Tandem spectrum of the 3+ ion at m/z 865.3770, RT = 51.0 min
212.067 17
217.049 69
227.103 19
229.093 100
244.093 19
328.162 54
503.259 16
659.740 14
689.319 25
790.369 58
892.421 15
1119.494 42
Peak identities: 503.259 y4, 689.319 y6, 790.369 y7, 1119.494 y10, 229.093 b2, 328.162 b3, 212.067 b2-NH3, 227.103 int PE, 244.093 int QD
Possible identities:
1. NNVPEWSNQDYQNNTTADEQAR (90%)
Chemical formula: C106H156N34O43
Theoretical neutral mass: 2593.1065 Da
Error: +1.0 ppm
Share of listed intensity explained: 78%
Precursor neutral mass: 2593.109 Da
Order not fixed by the main ion series: P4-Q12, N13-T15, A17-D18, E19-R22

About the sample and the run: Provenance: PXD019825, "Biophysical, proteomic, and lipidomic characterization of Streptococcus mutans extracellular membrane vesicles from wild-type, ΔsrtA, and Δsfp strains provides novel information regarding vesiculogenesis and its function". Species: Streptococcus mutans serotype C. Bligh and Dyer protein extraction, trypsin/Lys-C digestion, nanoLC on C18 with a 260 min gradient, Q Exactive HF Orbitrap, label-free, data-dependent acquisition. Conditions of this sample: material: cytoplasmic membrane; medium: Terleckyj defined medium; genotype: sfp deletion. Protein cleavage by trypsin. Data were collected on Q Exactive HF.